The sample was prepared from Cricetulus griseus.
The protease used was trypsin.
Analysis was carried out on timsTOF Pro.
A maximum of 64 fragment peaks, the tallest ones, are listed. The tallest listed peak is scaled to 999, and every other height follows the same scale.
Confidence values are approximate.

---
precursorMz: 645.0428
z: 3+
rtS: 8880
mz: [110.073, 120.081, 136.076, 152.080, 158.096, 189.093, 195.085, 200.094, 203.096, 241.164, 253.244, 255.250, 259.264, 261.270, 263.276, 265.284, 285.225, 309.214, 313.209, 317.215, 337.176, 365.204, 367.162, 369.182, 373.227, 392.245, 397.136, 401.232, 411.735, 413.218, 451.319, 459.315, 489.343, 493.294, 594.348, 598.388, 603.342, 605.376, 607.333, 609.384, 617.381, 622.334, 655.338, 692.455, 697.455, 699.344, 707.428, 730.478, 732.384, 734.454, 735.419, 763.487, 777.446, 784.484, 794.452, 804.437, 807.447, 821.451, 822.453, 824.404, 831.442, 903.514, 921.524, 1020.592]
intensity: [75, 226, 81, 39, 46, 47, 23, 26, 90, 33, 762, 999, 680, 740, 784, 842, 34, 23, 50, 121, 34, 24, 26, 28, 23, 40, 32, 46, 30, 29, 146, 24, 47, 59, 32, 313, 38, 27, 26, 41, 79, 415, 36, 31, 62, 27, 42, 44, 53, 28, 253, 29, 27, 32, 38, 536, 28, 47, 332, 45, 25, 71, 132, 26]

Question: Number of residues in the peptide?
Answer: Peptide length = 12 residues.

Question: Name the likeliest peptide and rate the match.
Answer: [+304.2071]-STELSVVESVFK[+304.2071]
How sure: confident
Runners-up: none in contention

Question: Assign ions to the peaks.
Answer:
120.081  imm(F)
392.245  b(1)
451.319  y(1)
493.294  b(2)
594.348  a(3)
598.388  y(2)
622.334  b(3)
697.455  y(3)
707.428  a(4)
735.419  b(4)
784.484  y(4)
794.452  a(5)
804.437  b(5)-18
822.453  b(5)
903.514  b(6)-18
921.524  b(6)
1020.592  b(7)

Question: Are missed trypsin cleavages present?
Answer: Missed sites: 0.

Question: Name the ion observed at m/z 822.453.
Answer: What appears at m/z 822.453 is b(5), namely the first 5 residues (STELS), charge 1+.